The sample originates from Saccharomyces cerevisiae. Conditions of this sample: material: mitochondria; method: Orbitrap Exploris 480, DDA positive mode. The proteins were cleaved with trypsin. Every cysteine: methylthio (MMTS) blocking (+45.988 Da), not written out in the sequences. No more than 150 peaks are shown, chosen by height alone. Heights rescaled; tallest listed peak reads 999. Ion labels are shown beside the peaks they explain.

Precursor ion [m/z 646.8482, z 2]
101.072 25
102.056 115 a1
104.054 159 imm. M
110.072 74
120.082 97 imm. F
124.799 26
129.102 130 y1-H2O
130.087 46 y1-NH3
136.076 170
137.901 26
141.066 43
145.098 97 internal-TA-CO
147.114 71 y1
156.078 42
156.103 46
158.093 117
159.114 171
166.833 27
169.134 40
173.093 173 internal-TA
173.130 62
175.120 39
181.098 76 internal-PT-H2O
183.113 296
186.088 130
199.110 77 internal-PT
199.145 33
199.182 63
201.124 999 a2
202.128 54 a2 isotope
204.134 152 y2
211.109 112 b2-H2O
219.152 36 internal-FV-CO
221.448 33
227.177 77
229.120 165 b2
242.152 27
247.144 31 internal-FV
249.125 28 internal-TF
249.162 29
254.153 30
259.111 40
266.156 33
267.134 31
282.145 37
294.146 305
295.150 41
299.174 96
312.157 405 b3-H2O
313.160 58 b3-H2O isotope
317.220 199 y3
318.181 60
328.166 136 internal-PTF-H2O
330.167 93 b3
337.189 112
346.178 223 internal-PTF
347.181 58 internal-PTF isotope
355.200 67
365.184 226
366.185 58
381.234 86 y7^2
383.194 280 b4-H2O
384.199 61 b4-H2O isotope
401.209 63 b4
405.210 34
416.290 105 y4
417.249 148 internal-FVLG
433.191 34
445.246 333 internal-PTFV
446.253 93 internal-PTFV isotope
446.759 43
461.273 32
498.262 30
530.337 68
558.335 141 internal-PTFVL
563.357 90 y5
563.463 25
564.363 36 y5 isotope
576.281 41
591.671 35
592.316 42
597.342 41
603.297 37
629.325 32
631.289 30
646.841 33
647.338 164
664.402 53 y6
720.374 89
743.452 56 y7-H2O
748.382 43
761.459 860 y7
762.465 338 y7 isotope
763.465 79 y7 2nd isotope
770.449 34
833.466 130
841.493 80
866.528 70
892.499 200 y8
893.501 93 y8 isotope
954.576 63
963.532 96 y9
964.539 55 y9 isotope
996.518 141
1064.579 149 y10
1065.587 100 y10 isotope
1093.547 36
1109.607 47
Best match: EVTAMPTFVLGK
ID confidence: 99%
Error: -2.1 ppm
Intensity explained: 64%
Bond coverage: 10 of 11
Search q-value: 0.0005
Species: Saccharomyces cerevisiae
Specificity: one end was not made by the enzyme
Stretches of unproven order: E1-V2